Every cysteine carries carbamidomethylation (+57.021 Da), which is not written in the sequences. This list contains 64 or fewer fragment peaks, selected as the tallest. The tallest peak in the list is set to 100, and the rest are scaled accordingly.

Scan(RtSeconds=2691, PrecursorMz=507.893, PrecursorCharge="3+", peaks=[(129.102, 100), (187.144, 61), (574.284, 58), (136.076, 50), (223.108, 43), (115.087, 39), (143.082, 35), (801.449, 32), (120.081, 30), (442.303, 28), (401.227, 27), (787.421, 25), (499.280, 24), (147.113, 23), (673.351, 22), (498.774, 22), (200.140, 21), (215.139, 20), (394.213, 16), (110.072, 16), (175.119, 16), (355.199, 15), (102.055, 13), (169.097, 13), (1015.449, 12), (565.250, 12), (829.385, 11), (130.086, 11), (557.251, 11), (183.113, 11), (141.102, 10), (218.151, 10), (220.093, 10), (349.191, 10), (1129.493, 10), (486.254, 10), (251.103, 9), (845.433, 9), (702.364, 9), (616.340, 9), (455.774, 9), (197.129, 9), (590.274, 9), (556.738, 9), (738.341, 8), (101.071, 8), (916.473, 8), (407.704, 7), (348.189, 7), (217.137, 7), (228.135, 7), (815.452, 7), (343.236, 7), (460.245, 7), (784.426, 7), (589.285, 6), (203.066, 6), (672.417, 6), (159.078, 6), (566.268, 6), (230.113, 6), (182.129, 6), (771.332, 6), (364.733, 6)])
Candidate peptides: {"AASYNGEDDLHMAK": 0.99}
Elemental formula: C63H96N18O24S
Calculated mass: 1520.6566 Da
Explained intensity: 37%
Bond coverage: 9 of 13
Precursor neutral mass: 1520.657 Da
Stretches of unproven order: G6-E7, D8-L10
Peak labels: 147.113: y1 | 218.151: y2 | 349.191: y3 | 486.254: y4 | 829.385: y7 | 1015.449: y9 | 1129.493: y10 | 565.250: y10++ | 143.082: b2 | 230.113: b3 | 129.102: y1-H2O | 130.086: y1-NH3 | 200.140: y2-H2O | 556.738: y10-NH3++ | 115.087: a2 | 102.055: immonium E | 110.072: immonium H | 136.076: immonium Y

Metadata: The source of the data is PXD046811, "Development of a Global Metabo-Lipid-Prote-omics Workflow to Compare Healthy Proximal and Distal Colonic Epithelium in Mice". This one is from Mus musculus. The enzyme used for digestion was trypsin. The peptide ions were fragmented by HCD; the mass spectrometer was Q Exactive HF-X.